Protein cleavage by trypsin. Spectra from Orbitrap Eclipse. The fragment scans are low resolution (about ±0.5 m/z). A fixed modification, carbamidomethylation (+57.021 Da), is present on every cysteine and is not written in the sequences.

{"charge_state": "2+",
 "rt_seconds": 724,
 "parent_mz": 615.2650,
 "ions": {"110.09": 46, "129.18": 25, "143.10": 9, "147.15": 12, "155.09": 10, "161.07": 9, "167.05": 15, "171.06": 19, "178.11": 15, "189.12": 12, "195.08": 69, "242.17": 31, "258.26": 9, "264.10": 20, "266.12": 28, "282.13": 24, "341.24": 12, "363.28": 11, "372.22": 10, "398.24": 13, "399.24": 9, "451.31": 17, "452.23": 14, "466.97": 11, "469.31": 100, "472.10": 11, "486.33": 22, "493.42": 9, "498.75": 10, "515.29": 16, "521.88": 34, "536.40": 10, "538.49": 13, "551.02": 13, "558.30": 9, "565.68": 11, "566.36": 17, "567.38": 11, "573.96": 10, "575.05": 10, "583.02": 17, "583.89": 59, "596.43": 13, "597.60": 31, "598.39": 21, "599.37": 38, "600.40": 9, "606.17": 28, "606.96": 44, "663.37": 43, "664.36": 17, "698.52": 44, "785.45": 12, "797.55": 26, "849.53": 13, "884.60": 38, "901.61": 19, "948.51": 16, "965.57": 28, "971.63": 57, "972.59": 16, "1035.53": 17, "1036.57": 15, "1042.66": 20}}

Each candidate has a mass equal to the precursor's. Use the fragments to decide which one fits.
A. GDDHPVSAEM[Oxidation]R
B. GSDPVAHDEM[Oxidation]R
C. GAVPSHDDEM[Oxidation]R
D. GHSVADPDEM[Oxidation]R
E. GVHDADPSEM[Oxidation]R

D - GHSVADPDEM[Oxidation]R.

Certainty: 99%
Marked peaks:
451.31  y3
566.36  y4
663.37  y5
849.53  y7
948.51  y8
1035.53  y9
195.08  b2
282.13  b3
264.10  b3-H2O
363.28  b4-H2O
167.05  a2
606.17  precursor-H2O(2+)
110.09  imm H